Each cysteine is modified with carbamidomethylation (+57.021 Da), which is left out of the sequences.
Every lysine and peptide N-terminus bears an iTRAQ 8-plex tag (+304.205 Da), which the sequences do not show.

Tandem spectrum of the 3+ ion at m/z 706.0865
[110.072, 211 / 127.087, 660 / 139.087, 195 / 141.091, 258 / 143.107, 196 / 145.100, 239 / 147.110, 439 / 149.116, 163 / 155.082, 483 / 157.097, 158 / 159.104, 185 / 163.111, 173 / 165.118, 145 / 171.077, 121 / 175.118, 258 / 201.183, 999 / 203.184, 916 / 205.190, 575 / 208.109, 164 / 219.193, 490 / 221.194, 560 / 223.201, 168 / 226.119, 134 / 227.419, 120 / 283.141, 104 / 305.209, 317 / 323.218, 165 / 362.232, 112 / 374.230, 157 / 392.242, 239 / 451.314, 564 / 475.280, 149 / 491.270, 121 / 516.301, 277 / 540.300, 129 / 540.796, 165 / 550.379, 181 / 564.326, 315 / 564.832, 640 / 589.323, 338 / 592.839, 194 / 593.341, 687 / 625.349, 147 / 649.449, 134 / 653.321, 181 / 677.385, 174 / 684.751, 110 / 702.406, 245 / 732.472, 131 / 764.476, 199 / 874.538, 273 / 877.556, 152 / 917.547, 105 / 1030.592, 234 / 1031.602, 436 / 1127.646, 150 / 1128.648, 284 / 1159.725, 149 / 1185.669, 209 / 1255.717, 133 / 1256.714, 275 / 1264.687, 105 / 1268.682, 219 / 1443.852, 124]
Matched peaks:
  305.209 intact tag
  374.230 y4-NH3^2
  392.242 b1
  451.314 y1
  475.280 b2-CH4SO
  550.379 y2
  589.323 b3-CH4SO
  649.449 y3
  653.321 b3
  684.751 prec-CH4SO^3
  732.472 y8^2
  764.476 y4
  877.556 y5
Sequence: SM[Oxidation]NPGKLDVVK
ID confidence: high
Mods: oxidation on M2
Molecular formula: C72[13C]21H162N23[15N]3O26S
Calculated mass: 2115.2490 Da
Matched intensity: 17%
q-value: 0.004
Neutral mass: 2115.238 Da
Residues whose order the peaks leave open: M2-N3, P4-K6

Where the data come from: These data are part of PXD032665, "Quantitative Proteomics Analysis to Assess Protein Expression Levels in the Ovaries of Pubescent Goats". The specimen is from Capra hircus. Conditions of this sample: strain: Anhui white goat; material: ovary; itraq mix: prepubertal and pubertal ovaries. Proteolysis was carried out with trypsin. Note that the instrument was Q Exactive HF.